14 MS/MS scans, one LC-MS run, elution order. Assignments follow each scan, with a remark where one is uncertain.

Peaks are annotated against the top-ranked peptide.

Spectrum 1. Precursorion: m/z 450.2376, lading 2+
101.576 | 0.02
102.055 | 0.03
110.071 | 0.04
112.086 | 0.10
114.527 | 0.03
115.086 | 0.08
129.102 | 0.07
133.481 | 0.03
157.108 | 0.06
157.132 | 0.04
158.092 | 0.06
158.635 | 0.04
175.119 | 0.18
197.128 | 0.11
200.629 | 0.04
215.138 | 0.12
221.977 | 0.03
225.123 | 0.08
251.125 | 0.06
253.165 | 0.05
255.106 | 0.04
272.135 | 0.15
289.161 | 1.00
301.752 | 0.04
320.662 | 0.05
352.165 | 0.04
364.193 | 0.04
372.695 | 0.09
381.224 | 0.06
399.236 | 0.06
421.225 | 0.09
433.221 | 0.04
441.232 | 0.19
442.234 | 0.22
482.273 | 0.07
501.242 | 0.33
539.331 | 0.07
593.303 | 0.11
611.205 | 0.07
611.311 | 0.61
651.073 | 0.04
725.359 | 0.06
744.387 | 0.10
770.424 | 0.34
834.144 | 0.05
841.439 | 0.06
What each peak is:
y(1) +R	175.119
y(2) +N	289.161
y(4) +PD	501.242
y(4)(2+)	251.125
y(6) +LR	770.424
b(3) +ELR	399.236
b(5) +PD	611.311
b(6) +N	725.359
y(1)-H2O	157.108
y(1)-NH3	158.092
y(2)-NH3	272.135
y(5)-NH3(2+)	320.662
b(2)-H2O	225.123
b(3)-H2O	381.224
b(5)-H2O	593.303
a(1)	102.055
a(2)	215.138
parent-H2O(2+)	441.232
int LRPD	482.273
Imm-R-NH3	112.086
Sequences that fit:
- ELRPDNR [probable, 85%]
- something else [unlikely, 15%]
Molecular formula: C36H62N14O13
Calculated mass: 898.4621 Da
Cleavages seen: 4 of 6
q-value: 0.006

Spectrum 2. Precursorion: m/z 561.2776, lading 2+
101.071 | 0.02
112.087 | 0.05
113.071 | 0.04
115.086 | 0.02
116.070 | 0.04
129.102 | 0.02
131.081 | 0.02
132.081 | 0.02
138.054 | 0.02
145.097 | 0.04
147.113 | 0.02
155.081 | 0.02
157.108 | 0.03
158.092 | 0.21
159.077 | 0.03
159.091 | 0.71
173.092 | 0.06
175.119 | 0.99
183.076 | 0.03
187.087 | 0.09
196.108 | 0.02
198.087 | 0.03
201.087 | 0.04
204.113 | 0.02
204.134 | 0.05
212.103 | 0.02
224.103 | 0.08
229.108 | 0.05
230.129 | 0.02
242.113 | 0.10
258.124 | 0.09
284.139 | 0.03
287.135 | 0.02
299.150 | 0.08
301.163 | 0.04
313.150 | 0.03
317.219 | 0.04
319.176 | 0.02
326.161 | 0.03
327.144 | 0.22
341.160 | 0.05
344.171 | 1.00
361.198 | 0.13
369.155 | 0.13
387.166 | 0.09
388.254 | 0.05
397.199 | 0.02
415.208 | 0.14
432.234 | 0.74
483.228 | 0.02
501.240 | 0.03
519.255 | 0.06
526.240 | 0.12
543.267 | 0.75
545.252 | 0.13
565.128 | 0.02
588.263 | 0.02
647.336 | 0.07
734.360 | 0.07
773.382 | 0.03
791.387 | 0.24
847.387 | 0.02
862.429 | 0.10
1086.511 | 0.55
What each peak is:
y(1) +K	147.113
y(2) +G	204.134
y(3) +L	317.219
y(4) +A	388.254
y(7) +SGD	647.336
y(8) +S	734.360
y(9) +G	791.387
y(10) +A	862.429
b(2) +GT	159.077
y(1)-H2O	129.102
y(9)-H2O	773.382
b(3)-H2O	242.113
b(4)-H2O	313.150
a(2)	131.081
Sequences that fit:
- GTTAGSSGDALGK [probable, 95%]
Molecular formula: C44H76N14O20
Calculated mass: 1120.5360 Da
Cleavages seen: 9 of 12
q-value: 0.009

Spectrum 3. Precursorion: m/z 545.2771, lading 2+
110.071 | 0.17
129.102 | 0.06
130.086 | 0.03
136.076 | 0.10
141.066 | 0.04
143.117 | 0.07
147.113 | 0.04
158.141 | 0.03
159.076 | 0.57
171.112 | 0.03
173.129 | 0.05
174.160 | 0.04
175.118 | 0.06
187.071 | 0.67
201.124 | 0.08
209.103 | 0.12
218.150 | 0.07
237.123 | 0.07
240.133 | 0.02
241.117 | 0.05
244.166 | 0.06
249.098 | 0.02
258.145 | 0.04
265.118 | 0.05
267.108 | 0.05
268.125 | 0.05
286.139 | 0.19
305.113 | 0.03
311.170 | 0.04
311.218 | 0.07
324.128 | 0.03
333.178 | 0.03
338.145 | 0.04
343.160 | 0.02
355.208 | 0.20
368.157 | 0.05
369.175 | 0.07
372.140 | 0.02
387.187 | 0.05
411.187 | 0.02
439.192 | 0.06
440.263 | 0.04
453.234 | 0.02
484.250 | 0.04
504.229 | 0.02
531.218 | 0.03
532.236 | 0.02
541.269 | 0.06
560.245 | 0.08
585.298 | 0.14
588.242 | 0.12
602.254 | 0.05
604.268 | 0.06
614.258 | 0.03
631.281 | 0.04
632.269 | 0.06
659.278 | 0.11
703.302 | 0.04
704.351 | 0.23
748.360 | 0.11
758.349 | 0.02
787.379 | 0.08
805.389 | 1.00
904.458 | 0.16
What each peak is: none
Sequences that fit: unknown

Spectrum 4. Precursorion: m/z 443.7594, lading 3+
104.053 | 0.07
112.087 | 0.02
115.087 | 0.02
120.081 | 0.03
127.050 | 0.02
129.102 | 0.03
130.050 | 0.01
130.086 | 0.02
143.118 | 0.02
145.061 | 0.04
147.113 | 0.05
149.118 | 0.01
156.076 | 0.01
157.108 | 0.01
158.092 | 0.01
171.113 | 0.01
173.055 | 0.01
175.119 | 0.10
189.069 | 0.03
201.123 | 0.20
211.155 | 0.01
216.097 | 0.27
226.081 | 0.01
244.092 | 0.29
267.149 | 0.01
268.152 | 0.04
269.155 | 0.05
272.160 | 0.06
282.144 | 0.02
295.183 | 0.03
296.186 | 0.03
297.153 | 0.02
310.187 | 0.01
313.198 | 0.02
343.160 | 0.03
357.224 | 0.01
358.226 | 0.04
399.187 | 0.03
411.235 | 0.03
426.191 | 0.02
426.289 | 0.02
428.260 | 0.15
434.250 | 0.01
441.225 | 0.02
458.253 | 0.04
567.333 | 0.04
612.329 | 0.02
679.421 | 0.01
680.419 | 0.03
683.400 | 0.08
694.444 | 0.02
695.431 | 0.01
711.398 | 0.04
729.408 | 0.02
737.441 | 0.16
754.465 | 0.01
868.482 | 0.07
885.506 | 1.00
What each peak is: none
Sequences that fit: unknown

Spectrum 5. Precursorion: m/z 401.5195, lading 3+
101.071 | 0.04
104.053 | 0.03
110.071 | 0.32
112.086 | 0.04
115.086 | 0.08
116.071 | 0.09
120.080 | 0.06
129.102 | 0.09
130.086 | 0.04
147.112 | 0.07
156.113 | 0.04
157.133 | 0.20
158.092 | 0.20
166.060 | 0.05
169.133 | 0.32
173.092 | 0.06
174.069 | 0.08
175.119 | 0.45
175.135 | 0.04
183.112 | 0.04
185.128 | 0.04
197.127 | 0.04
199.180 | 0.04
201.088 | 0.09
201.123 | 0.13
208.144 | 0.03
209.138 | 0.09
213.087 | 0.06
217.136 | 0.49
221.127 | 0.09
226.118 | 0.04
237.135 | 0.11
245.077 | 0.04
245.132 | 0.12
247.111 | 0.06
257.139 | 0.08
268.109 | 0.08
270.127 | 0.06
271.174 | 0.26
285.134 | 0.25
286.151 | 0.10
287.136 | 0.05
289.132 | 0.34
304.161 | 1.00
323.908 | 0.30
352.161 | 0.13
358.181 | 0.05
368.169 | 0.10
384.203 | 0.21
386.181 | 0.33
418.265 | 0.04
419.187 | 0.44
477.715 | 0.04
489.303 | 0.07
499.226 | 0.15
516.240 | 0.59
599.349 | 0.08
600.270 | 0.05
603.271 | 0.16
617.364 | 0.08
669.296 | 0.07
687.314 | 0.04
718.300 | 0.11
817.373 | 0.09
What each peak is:
y(1) +R	175.119
y(2) +E	304.161
y(3) +D	419.187
y(4) +P	516.240
y(5) +S	603.271
y(6) +D	718.300
y(7) +V	817.373
y(8)(2+) +H	477.715
b(3) +TFH	386.181
b(5) +VD	600.270
b(6) +S	687.314
y(1)-NH3	158.092
y(2)-H2O	286.151
y(2)-NH3	287.136
b(3)-H2O	368.169
b(6)-H2O	669.296
a(2)	221.127
int HV-CO	209.138
int PD	213.087
int HV	237.135
int DE	245.077
int FH-CO	257.139
int FH	285.134
int HVD	352.161
int FHV	384.203
int FHVD	499.226
Imm-H	110.071
Imm-R-NH3	112.086
Imm-F	120.080
Sequences that fit:
- TFHVDSPDER [confident, 99%]
Molecular formula: C51H75N15O19
Calculated mass: 1201.5364 Da
Cleavages seen: 8 of 9
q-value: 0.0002

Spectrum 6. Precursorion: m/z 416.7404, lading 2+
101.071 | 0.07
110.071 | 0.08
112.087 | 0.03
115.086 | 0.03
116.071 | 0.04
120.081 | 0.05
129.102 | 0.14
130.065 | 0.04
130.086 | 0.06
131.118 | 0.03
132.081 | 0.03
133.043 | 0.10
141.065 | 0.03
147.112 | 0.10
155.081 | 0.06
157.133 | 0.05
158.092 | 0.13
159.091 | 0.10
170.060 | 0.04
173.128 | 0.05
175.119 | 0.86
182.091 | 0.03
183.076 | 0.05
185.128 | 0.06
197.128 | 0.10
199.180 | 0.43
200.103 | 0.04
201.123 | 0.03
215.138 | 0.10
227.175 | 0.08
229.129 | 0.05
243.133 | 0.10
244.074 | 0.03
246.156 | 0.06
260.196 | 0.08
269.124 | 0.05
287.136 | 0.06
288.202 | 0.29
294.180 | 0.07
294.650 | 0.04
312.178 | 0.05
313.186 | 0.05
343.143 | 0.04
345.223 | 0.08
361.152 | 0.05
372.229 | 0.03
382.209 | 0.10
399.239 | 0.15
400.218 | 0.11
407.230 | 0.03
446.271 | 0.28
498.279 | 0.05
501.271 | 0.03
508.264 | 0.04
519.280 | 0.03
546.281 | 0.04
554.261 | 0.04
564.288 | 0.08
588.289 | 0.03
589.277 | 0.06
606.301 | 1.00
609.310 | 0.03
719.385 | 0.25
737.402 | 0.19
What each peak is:
y(1) +R	175.119
y(2) +A	246.156
y(3) +V	345.223
y(4) +T	446.271
y(5) +C(cam)	606.301
y(6) +L	719.385
b(2) +LL	227.175
y(1)-NH3	158.092
y(2)-NH3	229.129
y(5)-H2O	588.289
y(5)-NH3	589.277
y(5)-H2O(2+)	294.650
a(2)	199.180
int TV-CO	173.128
int TV	201.123
int C(cam)TV-H2O	343.143
int C(cam)TV	361.152
Imm-R-NH3	112.087
Imm-C(cam)	133.043
Sequences that fit:
- LLC(cam)TVAR [confident, 98%]
Molecular formula: C35H65N11O10S
Calculated mass: 831.4637 Da
Cleavages seen: 6 of 6
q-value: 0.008

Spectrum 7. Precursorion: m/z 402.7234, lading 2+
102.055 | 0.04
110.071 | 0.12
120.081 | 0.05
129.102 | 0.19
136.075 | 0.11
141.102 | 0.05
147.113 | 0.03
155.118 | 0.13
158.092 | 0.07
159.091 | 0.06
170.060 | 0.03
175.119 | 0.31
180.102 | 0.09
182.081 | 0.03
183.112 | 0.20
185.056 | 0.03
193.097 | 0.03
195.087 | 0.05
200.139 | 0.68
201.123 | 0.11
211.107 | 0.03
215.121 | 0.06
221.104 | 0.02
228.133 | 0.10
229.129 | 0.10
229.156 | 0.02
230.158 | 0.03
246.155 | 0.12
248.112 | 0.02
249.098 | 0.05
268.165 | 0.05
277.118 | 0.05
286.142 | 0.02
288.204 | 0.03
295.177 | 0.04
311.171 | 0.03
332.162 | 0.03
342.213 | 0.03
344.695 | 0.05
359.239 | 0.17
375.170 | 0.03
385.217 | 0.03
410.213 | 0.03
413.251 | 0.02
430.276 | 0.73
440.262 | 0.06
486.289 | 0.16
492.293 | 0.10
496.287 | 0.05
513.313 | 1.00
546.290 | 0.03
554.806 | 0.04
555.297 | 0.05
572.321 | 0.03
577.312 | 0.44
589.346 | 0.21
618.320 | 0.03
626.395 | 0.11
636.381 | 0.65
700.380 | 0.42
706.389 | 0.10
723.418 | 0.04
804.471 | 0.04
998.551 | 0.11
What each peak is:
y(1) +R	175.119
y(2) +A	246.155
y(3) +L	359.239
y(4) +A	430.276
y(5) +M(ox)	577.312
b(2) +NL	228.133
b(3) +M(ox)	375.170
y(1)-NH3	158.092
y(2)-NH3	229.129
y(3)-NH3	342.213
y(4)-NH3	413.251
y(5)-CH4SO	513.313
y(6)-CH4SO	626.395
b(2)-NH3	211.107
b(3)-CH4SO	311.171
a(2)	200.139
int LM(ox)A	332.162
Sequences that fit:
- NLM(ox)ALAR [confident, 99%]
Molecular formula: C33H61N11O10S
Calculated mass: 803.4324 Da
Cleavages seen: 5 of 6
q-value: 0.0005

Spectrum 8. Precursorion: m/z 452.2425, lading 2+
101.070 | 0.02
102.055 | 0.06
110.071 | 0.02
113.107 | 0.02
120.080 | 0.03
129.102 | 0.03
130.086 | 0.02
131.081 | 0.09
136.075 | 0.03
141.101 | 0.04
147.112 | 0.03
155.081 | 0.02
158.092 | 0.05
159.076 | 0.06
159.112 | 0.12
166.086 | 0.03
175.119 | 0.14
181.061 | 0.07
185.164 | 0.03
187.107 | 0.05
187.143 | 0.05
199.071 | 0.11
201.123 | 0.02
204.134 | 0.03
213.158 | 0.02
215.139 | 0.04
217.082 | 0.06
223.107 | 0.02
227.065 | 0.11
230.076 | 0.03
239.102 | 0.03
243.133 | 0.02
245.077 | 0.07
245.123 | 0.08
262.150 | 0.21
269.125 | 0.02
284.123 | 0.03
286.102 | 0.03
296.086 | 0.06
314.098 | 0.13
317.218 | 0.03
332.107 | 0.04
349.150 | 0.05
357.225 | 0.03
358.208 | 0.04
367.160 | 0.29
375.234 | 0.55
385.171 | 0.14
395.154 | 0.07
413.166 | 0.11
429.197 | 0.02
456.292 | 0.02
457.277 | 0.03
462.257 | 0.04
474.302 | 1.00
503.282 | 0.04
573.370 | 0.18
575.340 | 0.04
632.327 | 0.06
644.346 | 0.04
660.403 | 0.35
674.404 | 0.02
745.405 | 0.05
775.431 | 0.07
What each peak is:
y(1) +K	147.112
y(2) +G	204.134
y(3) +I	317.218
y(5) +GE	503.282
y(6) +E	632.327
y(7) +L	745.405
b(2) +SA	159.076
y(1)-H2O	129.102
y(1)-NH3	130.086
y(2)-NH3	187.107
a(2)	131.081
Imm-E	102.055
Sequences that fit:
- SALEGEIGK [probable, 90%]
Molecular formula: C38H66N10O15
Calculated mass: 902.4709 Da
Cleavages seen: 6 of 8
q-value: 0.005

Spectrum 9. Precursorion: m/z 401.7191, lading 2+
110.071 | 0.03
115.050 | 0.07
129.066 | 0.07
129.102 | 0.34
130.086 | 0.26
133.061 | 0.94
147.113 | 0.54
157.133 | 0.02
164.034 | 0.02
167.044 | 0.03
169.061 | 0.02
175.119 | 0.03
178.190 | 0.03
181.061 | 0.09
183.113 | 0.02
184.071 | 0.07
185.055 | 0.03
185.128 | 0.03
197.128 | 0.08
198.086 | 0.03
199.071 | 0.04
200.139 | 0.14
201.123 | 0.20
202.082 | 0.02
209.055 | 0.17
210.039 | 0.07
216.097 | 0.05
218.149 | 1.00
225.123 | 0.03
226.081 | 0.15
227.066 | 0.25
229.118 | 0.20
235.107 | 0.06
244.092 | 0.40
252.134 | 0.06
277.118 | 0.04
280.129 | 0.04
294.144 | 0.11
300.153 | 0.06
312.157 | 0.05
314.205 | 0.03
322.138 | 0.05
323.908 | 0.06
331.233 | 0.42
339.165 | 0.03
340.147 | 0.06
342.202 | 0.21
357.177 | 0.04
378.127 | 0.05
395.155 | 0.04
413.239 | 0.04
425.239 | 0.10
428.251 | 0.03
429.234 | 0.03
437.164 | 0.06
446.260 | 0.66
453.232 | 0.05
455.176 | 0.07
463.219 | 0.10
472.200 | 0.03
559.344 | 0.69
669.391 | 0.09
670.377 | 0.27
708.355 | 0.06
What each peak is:
y(1) +K	147.113
y(2) +A	218.149
y(3) +I	331.233
y(4) +D	446.260
y(5) +L	559.344
b(2) +DQ	244.092
b(3) +L	357.177
b(4) +D	472.200
y(1)-H2O	129.102
y(1)-NH3	130.086
y(2)-H2O	200.139
y(2)-NH3	201.123
y(3)-NH3	314.205
y(4)-H2O	428.251
y(4)-NH3	429.234
y(6)-H2O	669.391
y(6)-NH3	670.377
b(2)-H2O	226.081
b(2)-NH3	227.066
b(3)-H2O	339.165
b(3)-NH3	340.147
b(4)-NH3	455.176
a(2)	216.097
int IA-CO	157.133
int IA	185.128
int LD	229.118
int DIA	300.153
int LDI	342.202
int LDIA	413.239
Sequences that fit:
- DQLDIAK [confident, 99%]
Molecular formula: C34H59N9O13
Calculated mass: 801.4232 Da
Cleavages seen: 5 of 6
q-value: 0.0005

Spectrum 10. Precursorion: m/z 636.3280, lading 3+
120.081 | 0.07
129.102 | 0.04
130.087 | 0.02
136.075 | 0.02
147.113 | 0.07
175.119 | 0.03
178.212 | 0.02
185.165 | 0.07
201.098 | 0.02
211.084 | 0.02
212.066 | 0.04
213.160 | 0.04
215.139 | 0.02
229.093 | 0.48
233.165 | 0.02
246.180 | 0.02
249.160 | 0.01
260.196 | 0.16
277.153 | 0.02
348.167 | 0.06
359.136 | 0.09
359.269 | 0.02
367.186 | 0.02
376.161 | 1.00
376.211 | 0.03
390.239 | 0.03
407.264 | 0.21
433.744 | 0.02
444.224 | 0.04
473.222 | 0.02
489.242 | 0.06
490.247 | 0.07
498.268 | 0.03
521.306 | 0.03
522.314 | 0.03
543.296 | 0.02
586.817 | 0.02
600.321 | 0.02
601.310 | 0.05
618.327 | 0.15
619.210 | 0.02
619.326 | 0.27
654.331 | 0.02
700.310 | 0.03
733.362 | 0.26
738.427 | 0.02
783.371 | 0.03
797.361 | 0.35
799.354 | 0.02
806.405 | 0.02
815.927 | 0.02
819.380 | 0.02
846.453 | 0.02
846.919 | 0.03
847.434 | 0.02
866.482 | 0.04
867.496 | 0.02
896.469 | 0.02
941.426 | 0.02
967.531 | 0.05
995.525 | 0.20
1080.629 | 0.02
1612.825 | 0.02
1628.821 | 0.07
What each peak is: none
Sequences that fit: no reliable match

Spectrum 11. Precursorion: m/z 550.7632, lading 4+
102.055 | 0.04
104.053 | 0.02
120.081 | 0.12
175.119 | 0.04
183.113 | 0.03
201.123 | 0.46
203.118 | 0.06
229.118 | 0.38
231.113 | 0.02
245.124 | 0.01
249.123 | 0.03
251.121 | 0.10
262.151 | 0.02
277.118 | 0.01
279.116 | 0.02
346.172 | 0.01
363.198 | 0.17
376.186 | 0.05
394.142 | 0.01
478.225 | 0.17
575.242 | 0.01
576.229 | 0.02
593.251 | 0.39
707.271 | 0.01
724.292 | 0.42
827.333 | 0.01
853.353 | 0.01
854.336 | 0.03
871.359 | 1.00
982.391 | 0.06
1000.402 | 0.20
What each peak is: none
Sequences that fit: no confident match

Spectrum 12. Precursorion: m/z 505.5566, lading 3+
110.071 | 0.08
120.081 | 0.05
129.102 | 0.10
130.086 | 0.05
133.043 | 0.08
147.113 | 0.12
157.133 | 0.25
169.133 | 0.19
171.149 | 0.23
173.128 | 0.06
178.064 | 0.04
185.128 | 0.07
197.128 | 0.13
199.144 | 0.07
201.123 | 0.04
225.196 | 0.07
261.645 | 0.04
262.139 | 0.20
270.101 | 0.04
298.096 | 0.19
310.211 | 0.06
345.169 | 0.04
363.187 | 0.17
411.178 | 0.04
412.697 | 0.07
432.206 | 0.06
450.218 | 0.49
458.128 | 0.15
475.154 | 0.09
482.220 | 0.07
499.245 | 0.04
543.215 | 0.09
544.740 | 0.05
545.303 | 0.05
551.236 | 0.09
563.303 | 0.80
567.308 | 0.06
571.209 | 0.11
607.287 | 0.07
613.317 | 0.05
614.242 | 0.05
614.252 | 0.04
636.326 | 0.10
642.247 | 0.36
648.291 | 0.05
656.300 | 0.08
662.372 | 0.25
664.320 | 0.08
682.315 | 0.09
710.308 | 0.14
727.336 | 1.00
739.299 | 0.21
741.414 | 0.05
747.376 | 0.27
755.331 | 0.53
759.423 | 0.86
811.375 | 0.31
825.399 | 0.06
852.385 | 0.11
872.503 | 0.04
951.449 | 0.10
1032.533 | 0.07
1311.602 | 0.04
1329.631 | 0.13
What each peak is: none
Sequences that fit: unidentified

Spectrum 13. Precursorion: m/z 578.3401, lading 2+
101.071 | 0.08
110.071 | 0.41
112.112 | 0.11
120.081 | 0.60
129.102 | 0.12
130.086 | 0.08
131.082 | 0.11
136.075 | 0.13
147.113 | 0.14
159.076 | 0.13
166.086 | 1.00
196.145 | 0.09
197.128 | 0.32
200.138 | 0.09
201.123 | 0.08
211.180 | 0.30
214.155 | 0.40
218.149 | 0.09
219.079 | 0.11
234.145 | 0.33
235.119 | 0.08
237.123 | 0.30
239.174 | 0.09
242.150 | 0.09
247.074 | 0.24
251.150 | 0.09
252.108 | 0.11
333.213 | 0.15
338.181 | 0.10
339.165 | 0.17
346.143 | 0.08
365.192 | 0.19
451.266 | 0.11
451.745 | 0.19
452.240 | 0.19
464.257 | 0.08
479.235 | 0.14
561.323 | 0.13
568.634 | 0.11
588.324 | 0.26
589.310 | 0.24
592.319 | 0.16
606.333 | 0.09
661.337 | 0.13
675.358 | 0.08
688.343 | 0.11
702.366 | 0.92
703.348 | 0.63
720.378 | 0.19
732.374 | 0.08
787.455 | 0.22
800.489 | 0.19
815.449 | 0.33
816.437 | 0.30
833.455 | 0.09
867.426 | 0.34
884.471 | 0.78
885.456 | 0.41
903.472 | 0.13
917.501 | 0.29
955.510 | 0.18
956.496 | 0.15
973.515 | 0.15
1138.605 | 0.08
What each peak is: none
Sequences that fit: not identified

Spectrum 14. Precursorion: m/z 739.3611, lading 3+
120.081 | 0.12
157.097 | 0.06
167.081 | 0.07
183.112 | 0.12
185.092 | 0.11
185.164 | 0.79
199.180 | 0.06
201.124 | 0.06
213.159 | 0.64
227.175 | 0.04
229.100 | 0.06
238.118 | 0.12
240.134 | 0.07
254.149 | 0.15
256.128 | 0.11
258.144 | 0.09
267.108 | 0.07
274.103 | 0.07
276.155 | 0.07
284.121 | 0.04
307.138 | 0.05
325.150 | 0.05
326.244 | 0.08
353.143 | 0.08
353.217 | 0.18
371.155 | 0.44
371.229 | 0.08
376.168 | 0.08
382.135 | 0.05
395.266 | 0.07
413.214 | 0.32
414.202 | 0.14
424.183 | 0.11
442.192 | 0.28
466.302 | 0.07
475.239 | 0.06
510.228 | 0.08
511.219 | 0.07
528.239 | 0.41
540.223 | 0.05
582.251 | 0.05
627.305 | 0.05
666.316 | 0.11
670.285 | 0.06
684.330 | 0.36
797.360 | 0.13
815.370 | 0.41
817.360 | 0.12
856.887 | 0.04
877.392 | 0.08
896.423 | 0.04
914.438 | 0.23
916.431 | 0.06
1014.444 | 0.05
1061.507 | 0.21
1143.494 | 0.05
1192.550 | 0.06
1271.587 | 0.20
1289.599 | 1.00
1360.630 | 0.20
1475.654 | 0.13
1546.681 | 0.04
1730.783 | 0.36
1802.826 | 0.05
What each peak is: none
Sequences that fit: no peptide assigned

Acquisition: Cell line proteomes, likely fractionated for deep coverage and in part stable isotope labelled; LC-MS/MS on Orbitrap Fusion Lumos; reprocessed with MaxQuant. Digestion protease: trypsin. Acquired on Orbitrap Fusion Lumos.